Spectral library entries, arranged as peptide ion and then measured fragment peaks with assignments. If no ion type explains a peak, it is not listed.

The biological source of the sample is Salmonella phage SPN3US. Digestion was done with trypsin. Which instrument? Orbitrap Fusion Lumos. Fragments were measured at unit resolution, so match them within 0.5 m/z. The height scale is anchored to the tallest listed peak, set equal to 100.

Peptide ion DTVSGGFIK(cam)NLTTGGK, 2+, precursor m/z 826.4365
120.1 37 F immonium
129.1 35 y1-18
147.1 27 y1
186.1 27 y2-18
189.2 35 a2
204.2 24 y2
217.1 73 b2
261.2 56 y3
298.2 100 b3-18
316.1 19 b3
362.2 65 y4
463.3 47 y5
499.3 19 b6-18
576.3 28 y6
596.8 31 y11^2
625.3 30 y12^2
646.3 23 b7-18
668.9 86 y13^2
690.3 60 y7
718.4 29 y14^2
817.5 42 precursor-18^2
875.4 80 y8
988.5 44 y9
1192.6 32 y11
1249.6 31 y12
1336.6 40 y13
Certainty: fairly confident